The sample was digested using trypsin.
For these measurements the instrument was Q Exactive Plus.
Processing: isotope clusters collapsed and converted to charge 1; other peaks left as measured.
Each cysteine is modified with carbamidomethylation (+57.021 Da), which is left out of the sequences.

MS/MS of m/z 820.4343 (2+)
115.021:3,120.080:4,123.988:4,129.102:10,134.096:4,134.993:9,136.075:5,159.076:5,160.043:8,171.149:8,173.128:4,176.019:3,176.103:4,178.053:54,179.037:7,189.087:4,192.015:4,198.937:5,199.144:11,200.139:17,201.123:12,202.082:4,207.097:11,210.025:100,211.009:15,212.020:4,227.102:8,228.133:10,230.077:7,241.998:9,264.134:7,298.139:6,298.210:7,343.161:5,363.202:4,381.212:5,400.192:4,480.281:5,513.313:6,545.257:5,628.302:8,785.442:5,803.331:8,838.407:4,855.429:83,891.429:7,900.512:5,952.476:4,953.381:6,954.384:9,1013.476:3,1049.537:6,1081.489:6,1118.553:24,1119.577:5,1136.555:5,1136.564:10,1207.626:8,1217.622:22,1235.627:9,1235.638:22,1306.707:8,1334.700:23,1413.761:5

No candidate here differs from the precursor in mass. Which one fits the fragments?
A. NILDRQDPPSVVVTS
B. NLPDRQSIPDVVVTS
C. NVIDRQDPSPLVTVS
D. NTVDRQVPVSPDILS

Answer: A
b and y ion matches: 9 for A, 5 for B, 2 for C and 0 for D.

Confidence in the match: almost certain, 99%
Peak annotations: y_2 (207.097), y_8 (785.442), b_2 (228.133), b_7 (855.429), b_8 (952.476), b_9 (1049.537), b_10 (1136.564), b_11 (1235.638), b_12 (1334.700), y_2-H2O (189.087), b_7-NH3 (838.407), b_10-H2O (1118.553), b_11-H2O (1217.622), a_2 (200.139), a_12 (1306.707), internal-VVV (298.210), internal-PPSV (381.212), internal-DRQ (400.192), internal-PPSVV (480.281)